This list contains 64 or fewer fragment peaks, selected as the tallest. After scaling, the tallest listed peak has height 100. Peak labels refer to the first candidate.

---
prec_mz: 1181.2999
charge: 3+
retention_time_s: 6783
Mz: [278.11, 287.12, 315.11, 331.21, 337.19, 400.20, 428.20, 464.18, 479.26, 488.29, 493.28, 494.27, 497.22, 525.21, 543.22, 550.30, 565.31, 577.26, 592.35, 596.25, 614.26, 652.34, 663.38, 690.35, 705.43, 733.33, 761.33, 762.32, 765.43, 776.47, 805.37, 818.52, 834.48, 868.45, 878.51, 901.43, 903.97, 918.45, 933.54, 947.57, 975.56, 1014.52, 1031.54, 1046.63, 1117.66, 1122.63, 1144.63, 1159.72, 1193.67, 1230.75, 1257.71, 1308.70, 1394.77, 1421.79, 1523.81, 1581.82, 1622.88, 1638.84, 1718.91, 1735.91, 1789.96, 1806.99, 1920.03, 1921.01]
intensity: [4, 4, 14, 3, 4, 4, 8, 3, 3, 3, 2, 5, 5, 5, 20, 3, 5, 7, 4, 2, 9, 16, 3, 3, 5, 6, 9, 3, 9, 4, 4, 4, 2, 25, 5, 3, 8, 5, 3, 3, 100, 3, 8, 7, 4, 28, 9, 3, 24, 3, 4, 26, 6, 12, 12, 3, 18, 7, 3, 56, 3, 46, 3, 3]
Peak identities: 331.21 = y_3 +VGR; 494.27 = y_4 +Y; 565.31 = y_5 +A; 652.34 = y_6 +S; 765.43 = y_7 +L; 878.51 = y_8 +L; 975.56 = y_9 +P; 488.29 = y_9++; 1122.63 = y_10 +F; 1193.67 = y_11 +A; 1308.70 = y_12 +D; 1421.79 = y_13 +L; 1581.82 = y_14 +C[Carbamidomethyl]; 1638.84 = y_15 +G; 868.45 = y_16++ +P; 903.97 = y_17++ +A; 464.18 = b_4; 577.26 = b_5 +L; 690.35 = b_6 +L; 805.37 = b_7 +D; 918.45 = b_8 +L; 1031.54 = b_9 +L; 1144.63 = b_10 +L; 1257.71 = b_11 +I; 1394.77 = b_12 +H; 1523.81 = b_13 +E; 1622.88 = b_14 +V; 1806.99 = b_16 +LA; 901.43 = b_8-NH3; 1014.52 = b_9-NH3; 1789.96 = b_16-NH3; 278.11 = YN internal; 315.11 = PGC[Carbamidomethyl] internal; 428.20 = PGC[Carbamidomethyl]L internal; 479.26 = IHEV internal; 493.28 = LIHE internal; 543.22 = PGC[Carbamidomethyl]LD internal; 614.26 = PGC[Carbamidomethyl]LDA internal
Ranking:
* ADYNLLDLLLIHEVLAPGC[Carbamidomethyl]LDAFPLLSAYVGR (0.99)
Mods: carbamidomethylation on C19
Calculated monoisotopic mass: 3540.8691 Da
Precursor error: +2.5 ppm
Backbone bonds with an ion: 26 of 31
Protein match: Glutathione S-transferase P (GSTP1, P09211)
Residues: 152-183
Protein's organism: Homo sapiens
Order taken from the database: A1-N4, V30-R32

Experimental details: Sample species: Homo sapiens. Precursor fragmentation: HCD.